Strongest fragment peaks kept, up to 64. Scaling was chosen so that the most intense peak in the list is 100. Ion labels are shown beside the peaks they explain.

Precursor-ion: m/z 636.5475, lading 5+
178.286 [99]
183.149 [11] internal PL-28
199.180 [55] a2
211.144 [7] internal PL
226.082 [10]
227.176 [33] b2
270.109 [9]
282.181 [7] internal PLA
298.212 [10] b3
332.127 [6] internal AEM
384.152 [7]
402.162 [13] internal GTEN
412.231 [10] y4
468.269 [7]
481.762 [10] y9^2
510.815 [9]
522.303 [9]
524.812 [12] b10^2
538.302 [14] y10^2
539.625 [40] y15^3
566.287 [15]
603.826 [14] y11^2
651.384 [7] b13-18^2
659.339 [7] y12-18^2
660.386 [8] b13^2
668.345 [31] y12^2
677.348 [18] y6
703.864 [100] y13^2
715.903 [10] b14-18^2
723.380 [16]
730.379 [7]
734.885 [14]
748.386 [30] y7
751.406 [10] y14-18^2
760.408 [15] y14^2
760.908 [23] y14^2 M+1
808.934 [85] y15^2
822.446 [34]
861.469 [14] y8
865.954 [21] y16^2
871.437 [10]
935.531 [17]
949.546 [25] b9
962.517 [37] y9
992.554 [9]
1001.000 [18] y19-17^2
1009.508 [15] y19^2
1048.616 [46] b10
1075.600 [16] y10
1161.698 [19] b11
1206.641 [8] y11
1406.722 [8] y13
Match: LLAITHVSNVLGTENPLAEMITLAHQHGAK
Match probability: 99%
Molecular formula: C140H232N40O42S; Monoisotopic mass: 3177.6969 Da; Mass error: +1.3 ppm; Intensity explained: 75%; Bonds covered: 18 of 29; Organism: Escherichia coli; Residues whose order the peaks leave open: I4-N9, G12-T13, H25-Q26, H27-K30

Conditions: Source species: Escherichia coli. Sample details: run type: fraction series; strain: K12; material: affinity pull-down eluate from cell lysate; genotype: SPA-tagged yacL; treatment: anti-FLAG pull-down, bait YacL; extract: sulfo-SDA crosslinked tryptic peptides, peptide size exclusion fraction; fraction: SEC fraction 05. Proteins were cut into peptides with trypsin. What were the spectra measured on? Orbitrap Fusion Lumos.